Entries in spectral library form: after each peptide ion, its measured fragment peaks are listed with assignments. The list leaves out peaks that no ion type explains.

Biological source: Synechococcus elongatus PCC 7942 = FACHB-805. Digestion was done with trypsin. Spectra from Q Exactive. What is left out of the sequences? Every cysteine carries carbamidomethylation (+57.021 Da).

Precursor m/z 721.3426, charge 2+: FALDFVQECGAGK
101.071	8	imm Q
102.055	11	imm E
120.081	100	imm F
129.102	10	y1-H2O
187.108	12	y2-NH3
191.118	32	a2
204.134	8	y2
219.113	35	b2
300.155	6	int ALD
332.194	9	b3
376.187	6	int LDF
492.223	12	y5
621.264	7	y6
732.297	11	y7-NH3
749.325	12	y7
848.387	10	y8
995.460	7	y9
1110.484	12	b9
Match confidence: 0.99

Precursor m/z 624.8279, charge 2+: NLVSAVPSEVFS
102.055	3	imm E
106.050	2	y1
120.081	100	imm F
157.097	3	int PS-CO
167.082	6	int PS-H2O
169.097	3	int VS-H2O
185.092	6	int PS
187.108	2	int VS
197.129	2	int VP
200.139	33	a2
201.124	2	int EV-CO
217.082	3	int SE
219.149	3	int VF-CO
228.134	24	b2
229.118	2	int EV
235.108	3	y2-H2O
240.134	3	int VSA-H2O
247.144	3	int VF
253.118	16	y2
258.145	3	int VSA
268.165	3	int AVP
296.124	15	int PSE-H2O
299.208	2	a3
309.192	2	b3-H2O
310.176	2	b3-NH3
314.134	21	int PSE
316.150	3	int SEV
327.203	18	b3
396.224	4	b4-H2O
413.203	17	int VPSE
414.235	2	b4
467.262	10	b5-H2O
468.245	2	b5-NH3
485.272	8	b5
556.345	2	a6
560.271	3	int PSEVF
566.329	2	b6-H2O
567.314	3	b6-NH3
584.341	8	b6
665.314	3	y6
Match confidence: 0.99

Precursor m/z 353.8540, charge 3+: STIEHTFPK
101.108	7	imm K
102.055	7	imm E
110.072	83	imm H
120.081	57	imm F
129.102	58	y1-H2O
130.086	25	y1-NH3
147.113	51	y1
161.092	33	a2
189.087	14	b2
226.155	23	y2-H2O
244.165	100	y2
306.168	7	y5-H2O^2+
315.174	16	y5^2+
350.144	28	int EHT-H2O
368.154	14	int EHT
370.690	15	y6-H2O^2+
380.193	6	int IEH
386.184	9	int HTF
391.234	20	y3
483.232	6	int HTFP
492.282	13	y4
515.223	9	int EHTF
629.341	11	y5
758.383	15	y6
Match confidence: 0.99